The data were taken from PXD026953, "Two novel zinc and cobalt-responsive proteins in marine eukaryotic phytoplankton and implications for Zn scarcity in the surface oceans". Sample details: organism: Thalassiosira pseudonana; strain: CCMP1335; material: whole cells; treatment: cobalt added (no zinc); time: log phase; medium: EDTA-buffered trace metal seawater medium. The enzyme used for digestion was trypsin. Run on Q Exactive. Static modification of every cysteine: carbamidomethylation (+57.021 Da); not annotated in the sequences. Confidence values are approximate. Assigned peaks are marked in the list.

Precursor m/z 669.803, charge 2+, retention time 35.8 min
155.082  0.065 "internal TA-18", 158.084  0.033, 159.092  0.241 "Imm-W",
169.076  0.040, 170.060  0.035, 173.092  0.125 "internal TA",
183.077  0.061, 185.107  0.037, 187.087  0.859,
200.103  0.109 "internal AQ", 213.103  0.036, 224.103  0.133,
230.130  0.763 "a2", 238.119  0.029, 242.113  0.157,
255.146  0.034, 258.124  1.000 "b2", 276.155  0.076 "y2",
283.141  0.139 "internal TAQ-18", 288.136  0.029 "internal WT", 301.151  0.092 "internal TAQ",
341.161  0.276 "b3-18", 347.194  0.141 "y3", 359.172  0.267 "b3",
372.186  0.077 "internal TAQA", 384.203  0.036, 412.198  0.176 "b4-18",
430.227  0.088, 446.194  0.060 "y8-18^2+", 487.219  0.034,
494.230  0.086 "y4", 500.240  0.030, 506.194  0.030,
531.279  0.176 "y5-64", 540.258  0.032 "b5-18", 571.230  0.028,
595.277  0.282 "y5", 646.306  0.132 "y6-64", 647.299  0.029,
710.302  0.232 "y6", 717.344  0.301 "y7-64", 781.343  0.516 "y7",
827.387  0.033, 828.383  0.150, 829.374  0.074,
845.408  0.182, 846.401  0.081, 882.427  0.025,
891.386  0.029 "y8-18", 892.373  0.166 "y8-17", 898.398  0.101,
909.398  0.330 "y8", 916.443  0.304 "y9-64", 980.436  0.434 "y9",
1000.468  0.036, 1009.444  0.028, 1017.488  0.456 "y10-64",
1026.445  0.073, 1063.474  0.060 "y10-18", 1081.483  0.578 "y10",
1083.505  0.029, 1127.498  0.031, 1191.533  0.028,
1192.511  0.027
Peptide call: AWTAQADTM(+15.99)AEK
ID confidence: near certain, 99%
Molecular formula: C56H87N15O21S; Explained intensity: 75%; Bond coverage: 9 of 11; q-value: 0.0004; Measured neutral mass: 1337.591 Da